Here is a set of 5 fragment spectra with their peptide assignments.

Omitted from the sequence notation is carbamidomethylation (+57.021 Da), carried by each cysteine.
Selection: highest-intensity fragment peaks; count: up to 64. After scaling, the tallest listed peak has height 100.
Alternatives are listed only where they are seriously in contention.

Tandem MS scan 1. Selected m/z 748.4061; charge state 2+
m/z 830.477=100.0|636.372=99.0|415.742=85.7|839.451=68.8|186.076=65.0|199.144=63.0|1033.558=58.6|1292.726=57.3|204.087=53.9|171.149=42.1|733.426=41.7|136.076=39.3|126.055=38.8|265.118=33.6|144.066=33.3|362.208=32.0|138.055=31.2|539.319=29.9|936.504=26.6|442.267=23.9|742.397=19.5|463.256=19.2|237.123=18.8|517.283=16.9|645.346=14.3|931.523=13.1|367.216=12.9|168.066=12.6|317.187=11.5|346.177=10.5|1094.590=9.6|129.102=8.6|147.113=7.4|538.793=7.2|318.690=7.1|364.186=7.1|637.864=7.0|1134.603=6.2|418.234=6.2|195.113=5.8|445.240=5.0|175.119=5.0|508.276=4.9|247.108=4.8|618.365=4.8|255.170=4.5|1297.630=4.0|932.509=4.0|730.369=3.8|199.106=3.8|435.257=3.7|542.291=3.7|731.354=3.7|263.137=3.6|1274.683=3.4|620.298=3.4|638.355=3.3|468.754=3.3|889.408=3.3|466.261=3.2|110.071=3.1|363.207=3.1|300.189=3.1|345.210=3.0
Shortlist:
1) VVYTPPPPPPTK with O-linked sugar of composition HexNAc1 (+203.079 Da); the site is not settled (90%)
Annotation:
m/z 830.477=100.0 y8|636.372=99.0 y6|415.742=85.7 y8²⁺|839.451=68.8 none|186.076=65.0 HexNAc-H2O|199.144=63.0 b2|1033.558=58.6 none|1292.726=57.3 Y0|204.087=53.9 HexNAc|171.149=42.1 a2|733.426=41.7 y7|136.076=39.3 immonium Y|126.055=38.8 none|265.118=33.6 internal YT|144.066=33.3 HexNAc fragment|362.208=32.0 b3|138.055=31.2 HexNAc fragment|539.319=29.9 y5|936.504=26.6 none|442.267=23.9 y4|742.397=19.5 none|463.256=19.2 b4|237.123=18.8 internal YT-CO|517.283=16.9 none|645.346=14.3 none|931.523=13.1 y9|367.216=12.9 y7²⁺|168.066=12.6 HexNAc-2H2O|317.187=11.5 none|346.177=10.5 internal VYT-H2O|1094.590=9.6 y10|129.102=8.6 y1-H2O|147.113=7.4 y1|538.793=7.2 y10-H2O²⁺|318.690=7.1 y6²⁺|364.186=7.1 internal VYT|637.864=7.0 none|1134.603=6.2 none|418.234=6.2 none|195.113=5.8 internal PP|445.240=5.0 b4-H2O|175.119=5.0 none|508.276=4.9 none|247.108=4.8 internal YT-H2O|618.365=4.8 y6-H2O|255.170=4.5 none|1297.630=4.0 none|932.509=4.0 none|730.369=3.8 none|199.106=3.8 internal TP|435.257=3.7 none|542.291=3.7 none|731.354=3.7 none|263.137=3.6 internal VY|1274.683=3.4 none|620.298=3.4 none|638.355=3.3 none|468.754=3.3 none|889.408=3.3 none|466.261=3.2 y9²⁺|110.071=3.1 none|363.207=3.1 none|300.189=3.1 none|345.210=3.0 y3

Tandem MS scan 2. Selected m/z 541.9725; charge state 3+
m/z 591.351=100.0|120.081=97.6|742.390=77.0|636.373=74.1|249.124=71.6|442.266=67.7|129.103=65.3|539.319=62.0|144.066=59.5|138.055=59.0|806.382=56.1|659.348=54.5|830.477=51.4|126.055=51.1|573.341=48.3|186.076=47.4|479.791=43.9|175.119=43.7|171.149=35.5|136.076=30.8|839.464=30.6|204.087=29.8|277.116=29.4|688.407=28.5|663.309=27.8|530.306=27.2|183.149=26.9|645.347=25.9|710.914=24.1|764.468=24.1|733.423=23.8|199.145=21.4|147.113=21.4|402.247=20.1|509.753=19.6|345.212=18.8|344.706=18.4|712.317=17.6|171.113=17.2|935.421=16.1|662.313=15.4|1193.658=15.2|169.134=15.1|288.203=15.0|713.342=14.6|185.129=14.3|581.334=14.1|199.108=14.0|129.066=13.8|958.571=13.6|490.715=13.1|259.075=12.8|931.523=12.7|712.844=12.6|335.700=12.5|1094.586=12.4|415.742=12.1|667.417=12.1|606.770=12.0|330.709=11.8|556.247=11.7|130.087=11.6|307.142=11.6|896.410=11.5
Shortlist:
1) KVVYTPPPPPPTK with O-linked sugar of composition HexNAc1 (+203.079 Da) (unlocalised) (90%)
Annotation:
m/z 591.351=100.0 b5|120.081=97.6 none|742.390=77.0 none|636.373=74.1 y6|249.124=71.6 none|442.266=67.7 y4|129.103=65.3 y1-H2O|539.319=62.0 y5|144.066=59.5 HexNAc fragment|138.055=59.0 HexNAc fragment|806.382=56.1 none|659.348=54.5 none|830.477=51.4 y8|126.055=51.1 none|573.341=48.3 b5-H2O|186.076=47.4 HexNAc-H2O|479.791=43.9 none|175.119=43.7 none|171.149=35.5 internal VV-CO|136.076=30.8 immonium Y|839.464=30.6 none|204.087=29.8 HexNAc|277.116=29.4 none|688.407=28.5 b6|663.309=27.8 none|530.306=27.2 none|183.149=26.9 none|645.347=25.9 none|710.914=24.1 Y0²⁺|764.468=24.1 none|733.423=23.8 y7|199.145=21.4 internal VV|147.113=21.4 y1|402.247=20.1 none|509.753=19.6 none|345.212=18.8 y3|344.706=18.4 b6²⁺|712.317=17.6 none|171.113=17.2 internal TP-CO|935.421=16.1 none|662.313=15.4 none|1193.658=15.2 y11|169.134=15.1 none|288.203=15.0 none|713.342=14.6 none|185.129=14.3 none|581.334=14.1 none|199.108=14.0 internal TP|129.066=13.8 none|958.571=13.6 none|490.715=13.1 none|259.075=12.8 none|931.523=12.7 y9|712.844=12.6 none|335.700=12.5 b6-H2O²⁺|1094.586=12.4 y10|415.742=12.1 y8²⁺|667.417=12.1 none|606.770=12.0 none|330.709=11.8 none|556.247=11.7 none|130.087=11.6 y1-NH3|307.142=11.6 none|896.410=11.5 none

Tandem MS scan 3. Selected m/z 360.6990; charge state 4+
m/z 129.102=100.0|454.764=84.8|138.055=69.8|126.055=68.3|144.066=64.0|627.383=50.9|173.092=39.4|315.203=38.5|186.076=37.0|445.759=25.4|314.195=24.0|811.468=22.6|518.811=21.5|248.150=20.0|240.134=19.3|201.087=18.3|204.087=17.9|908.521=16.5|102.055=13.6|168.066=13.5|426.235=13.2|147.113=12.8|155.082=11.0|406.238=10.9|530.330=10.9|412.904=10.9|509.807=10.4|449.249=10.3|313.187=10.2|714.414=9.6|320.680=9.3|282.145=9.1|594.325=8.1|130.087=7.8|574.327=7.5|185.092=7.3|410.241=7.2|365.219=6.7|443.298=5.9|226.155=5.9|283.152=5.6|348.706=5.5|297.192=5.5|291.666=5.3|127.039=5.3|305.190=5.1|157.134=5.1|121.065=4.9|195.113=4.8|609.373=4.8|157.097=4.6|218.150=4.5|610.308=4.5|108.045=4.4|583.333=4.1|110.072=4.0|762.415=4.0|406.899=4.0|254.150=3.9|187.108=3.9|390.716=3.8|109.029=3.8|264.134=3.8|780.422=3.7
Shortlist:
1) AEKPPSPSKPAK plus O-linked sugar of composition HexNAc1 (+203.079 Da), site not determined (90%)
Annotation:
m/z 129.102=100.0 y1-H2O|454.764=84.8 y9²⁺|138.055=69.8 HexNAc fragment|126.055=68.3 none|144.066=64.0 HexNAc fragment|627.383=50.9 y6|173.092=39.4 a2|315.203=38.5 y3|186.076=37.0 HexNAc-H2O|445.759=25.4 y9-H2O²⁺|314.195=24.0 y6²⁺|811.468=22.6 y8|518.811=21.5 y10²⁺|248.150=20.0 none|240.134=19.3 none|201.087=18.3 b2|204.087=17.9 HexNAc|908.521=16.5 y9|102.055=13.6 immonium E|168.066=13.5 HexNAc-2H2O|426.235=13.2 b4|147.113=12.8 y1|155.082=11.0 none|406.238=10.9 y8²⁺|530.330=10.9 y5|412.904=10.9 Y0³⁺|509.807=10.4 y10-H2O²⁺|449.249=10.3 none|313.187=10.2 internal PSK|714.414=9.6 y7|320.680=9.3 none|282.145=9.1 internal PPS|594.325=8.1 internal PPSPSK|130.087=7.8 y1-NH3|574.327=7.5 y11-H2O²⁺|185.092=7.3 internal PS|410.241=7.2 internal KPPS|365.219=6.7 none|443.298=5.9 y4|226.155=5.9 internal KP|283.152=5.6 none|348.706=5.5 y7-H2O²⁺|297.192=5.5 y3-H2O|291.666=5.3 none|127.039=5.3 none|305.190=5.1 y6-H2O²⁺|157.134=5.1 none|121.065=4.9 none|195.113=4.8 internal PP|609.373=4.8 y6-H2O|157.097=4.6 internal PS-CO|218.150=4.5 y2|610.308=4.5 none|108.045=4.4 none|583.333=4.1 y11²⁺|110.072=4.0 none|762.415=4.0 none|406.899=4.0 none|254.150=3.9 none|187.108=3.9 none|390.716=3.8 none|109.029=3.8 none|264.134=3.8 internal PPS-H2O|780.422=3.7 none

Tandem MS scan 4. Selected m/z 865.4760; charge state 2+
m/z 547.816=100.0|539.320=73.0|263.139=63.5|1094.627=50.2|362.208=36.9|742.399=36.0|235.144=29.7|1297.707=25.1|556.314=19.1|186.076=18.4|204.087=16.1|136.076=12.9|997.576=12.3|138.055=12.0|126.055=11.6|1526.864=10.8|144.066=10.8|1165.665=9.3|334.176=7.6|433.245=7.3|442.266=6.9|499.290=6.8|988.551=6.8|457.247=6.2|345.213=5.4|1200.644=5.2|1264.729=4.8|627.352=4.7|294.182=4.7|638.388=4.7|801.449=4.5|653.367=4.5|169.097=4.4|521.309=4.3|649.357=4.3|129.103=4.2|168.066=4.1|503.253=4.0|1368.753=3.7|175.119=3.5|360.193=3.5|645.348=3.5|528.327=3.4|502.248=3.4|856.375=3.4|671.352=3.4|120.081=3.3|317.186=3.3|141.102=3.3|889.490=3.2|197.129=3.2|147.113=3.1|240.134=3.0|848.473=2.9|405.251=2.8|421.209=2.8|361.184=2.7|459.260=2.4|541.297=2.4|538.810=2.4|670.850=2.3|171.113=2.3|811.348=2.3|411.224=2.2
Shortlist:
1) VYVAPPVYVPPPT(+203.08)K (90%)
Residues whose order the peaks leave open: V1-Y2, P12-T13
Annotation:
m/z 547.816=100.0 y10²⁺|539.320=73.0 y5|263.139=63.5 b2|1094.627=50.2 y10|362.208=36.9 b3|742.399=36.0 none|235.144=29.7 a2|1297.707=25.1 none|556.314=19.1 internal PPVYV|186.076=18.4 HexNAc-H2O|204.087=16.1 HexNAc|136.076=12.9 immonium Y|997.576=12.3 y9|138.055=12.0 HexNAc fragment|126.055=11.6 none|1526.864=10.8 Y0|144.066=10.8 HexNAc fragment|1165.665=9.3 y11|334.176=7.6 internal YVA|433.245=7.3 b4|442.266=6.9 y4|499.290=6.8 y9²⁺|988.551=6.8 b9|457.247=6.2 internal PPVY|345.213=5.4 y3|1200.644=5.2 none|1264.729=4.8 y12|627.352=4.7 b6|294.182=4.7 internal PPV|638.388=4.7 y6|801.449=4.5 y7|653.367=4.5 internal PPVYVP|169.097=4.4 internal AP|521.309=4.3 y5-H2O|649.357=4.3 none|129.103=4.2 y1-H2O|168.066=4.1 HexNAc-2H2O|503.253=4.0 none|1368.753=3.7 none|175.119=3.5 none|360.193=3.5 internal PVY|645.348=3.5 none|528.327=3.4 none|502.248=3.4 none|856.375=3.4 none|671.352=3.4 none|120.081=3.3 none|317.186=3.3 none|141.102=3.3 internal AP-CO|889.490=3.2 b8|197.129=3.2 internal PV|147.113=3.1 y1|240.134=3.0 none|848.473=2.9 none|405.251=2.8 a4|421.209=2.8 none|361.184=2.7 none|459.260=2.4 internal PVYV|541.297=2.4 none|538.810=2.4 y10-H2O²⁺|670.850=2.3 none|171.113=2.3 internal VA|811.348=2.3 none|411.224=2.2 none

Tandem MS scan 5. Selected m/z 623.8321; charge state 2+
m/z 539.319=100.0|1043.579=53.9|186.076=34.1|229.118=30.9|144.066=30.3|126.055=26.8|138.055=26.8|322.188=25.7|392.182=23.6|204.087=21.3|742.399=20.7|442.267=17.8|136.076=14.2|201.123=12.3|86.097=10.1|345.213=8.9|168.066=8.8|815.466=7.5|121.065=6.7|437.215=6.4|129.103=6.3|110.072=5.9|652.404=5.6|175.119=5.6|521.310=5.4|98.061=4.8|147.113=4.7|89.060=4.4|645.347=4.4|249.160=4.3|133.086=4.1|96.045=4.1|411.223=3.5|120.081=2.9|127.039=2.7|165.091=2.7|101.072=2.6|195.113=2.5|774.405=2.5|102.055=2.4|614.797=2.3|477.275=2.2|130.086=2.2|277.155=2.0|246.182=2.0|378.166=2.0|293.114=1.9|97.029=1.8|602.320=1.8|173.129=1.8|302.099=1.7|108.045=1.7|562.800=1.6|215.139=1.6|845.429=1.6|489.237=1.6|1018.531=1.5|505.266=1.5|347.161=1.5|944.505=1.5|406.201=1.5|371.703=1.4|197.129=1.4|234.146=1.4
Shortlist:
1) VEYLPPPT(+203.08)K (90%)
Residues whose order the peaks leave open: P7-T8
Annotation:
m/z 539.319=100.0 y5|1043.579=53.9 Y0|186.076=34.1 HexNAc-H2O|229.118=30.9 b2|144.066=30.3 HexNAc fragment|126.055=26.8 none|138.055=26.8 HexNAc fragment|322.188=25.7 none|392.182=23.6 b3|204.087=21.3 HexNAc|742.399=20.7 none|442.267=17.8 y4|136.076=14.2 immonium Y|201.123=12.3 a2|86.097=10.1 immonium L/I|345.213=8.9 y3|168.066=8.8 HexNAc-2H2O|815.466=7.5 y7|121.065=6.7 none|437.215=6.4 none|129.103=6.3 y1-H2O|110.072=5.9 none|652.404=5.6 y6|175.119=5.6 none|521.310=5.4 y5-H2O|98.061=4.8 none|147.113=4.7 y1|89.060=4.4 none|645.347=4.4 none|249.160=4.3 internal YL-CO|133.086=4.1 none|96.045=4.1 none|411.223=3.5 none|120.081=2.9 none|127.039=2.7 none|165.091=2.7 none|101.072=2.6 none|195.113=2.5 internal PP|774.405=2.5 none|102.055=2.4 immonium E|614.797=2.3 none|477.275=2.2 a4|130.086=2.2 y1-NH3|277.155=2.0 internal YL|246.182=2.0 none|378.166=2.0 none|293.114=1.9 internal EY|97.029=1.8 none|602.320=1.8 b5|173.129=1.8 none|302.099=1.7 none|108.045=1.7 none|562.800=1.6 none|215.139=1.6 none|845.429=1.6 none|489.237=1.6 none|1018.531=1.5 none|505.266=1.5 b4|347.161=1.5 none|944.505=1.5 y8|406.201=1.5 none|371.703=1.4 none|197.129=1.4 none|234.146=1.4 none

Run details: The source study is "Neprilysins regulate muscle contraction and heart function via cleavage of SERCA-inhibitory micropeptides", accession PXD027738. Sample origin: Drosophila melanogaster. Sample details: material: third instar larvae; genotype: mef2-Gal4 > UAS-Nep4A::roGFP (muscle overexpression of GFP-tagged Nep4); treatment: bait: Nep4A::roGFP; extract: anti-GFP pull-down, on-bead tryptic digest. Digested with trypsin. Measured on Q Exactive.